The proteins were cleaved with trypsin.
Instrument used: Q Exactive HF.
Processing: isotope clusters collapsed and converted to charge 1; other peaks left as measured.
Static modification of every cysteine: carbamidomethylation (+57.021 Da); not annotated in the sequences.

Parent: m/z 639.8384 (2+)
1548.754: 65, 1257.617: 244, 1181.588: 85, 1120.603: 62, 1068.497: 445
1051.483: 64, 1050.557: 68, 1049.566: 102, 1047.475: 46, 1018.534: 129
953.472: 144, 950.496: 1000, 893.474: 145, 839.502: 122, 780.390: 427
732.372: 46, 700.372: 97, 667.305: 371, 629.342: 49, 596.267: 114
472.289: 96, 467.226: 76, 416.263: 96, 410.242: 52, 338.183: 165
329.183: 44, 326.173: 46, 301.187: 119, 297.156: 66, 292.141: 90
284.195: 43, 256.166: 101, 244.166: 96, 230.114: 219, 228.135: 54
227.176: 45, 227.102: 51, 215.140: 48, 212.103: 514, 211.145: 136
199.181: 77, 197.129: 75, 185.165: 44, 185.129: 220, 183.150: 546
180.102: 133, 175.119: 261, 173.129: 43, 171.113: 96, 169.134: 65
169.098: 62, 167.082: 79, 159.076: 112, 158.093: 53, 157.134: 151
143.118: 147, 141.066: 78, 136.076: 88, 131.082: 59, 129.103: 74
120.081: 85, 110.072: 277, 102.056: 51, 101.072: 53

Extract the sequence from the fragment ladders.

Neutral precursor mass: 1277.662 Da, from m/z 639.8384 at charge 2+.

y series read C-terminus first; origin at water plus a proton (19.018):
y1 175.119: +156.101 = R
y2 338.183: +163.064 = Y
y3 467.226: +129.043 = E
y4 596.267: +129.041 = E
y5 667.305: +71.038 = A
y6 780.390: +113.085 = L/I
y7 893.474: +113.084 = L/I
y8 950.496: +57.022 = G
y9 1049.566: +99.070 = V
y10 1120.603: +71.037 = A
From: last y ion; to: whole peptide (MH+); difference: 158.07 = a gap (could be A + S, or G + T, in either order)

b series, N-terminal residue first, counted from a proton (1.007):
b2 159.076: +158.069 = a gap (could be A + S, or G + T, in either order)
b3 230.114: +71.038 = A
b4 329.183: +99.069 = V

These singly charged ions give only part of the sequence: [158.069]AVGLLAEEYR. Leu and Ile weigh the same, so both are written L.

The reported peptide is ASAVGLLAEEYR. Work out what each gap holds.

Gap 158.069 -> AS (158.069)
Its calculated mass is 1277.662 Da, and the precursor gives 1277.662.

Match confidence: near certain, 99%
Peaks accounted for: immonium E 102.056, a2 131.082, immonium Y 136.076, b2-H2O 141.066, AV-CO internal 143.118, LA-CO internal 157.134, y1-NH3 158.093, b2 159.076, AV internal 171.113, y1 175.119, LA internal 185.129, LL-CO internal 199.181, b3-H2O 212.103, LL internal 227.176, AVG internal 228.135, b3 230.114, GLL internal 284.195, a4 301.187, b4 329.183, y2 338.183, y3 467.226, y4 596.267, y5 667.305, y6 780.390, y7 893.474, y8 950.496, y9 1049.566, y10 1120.603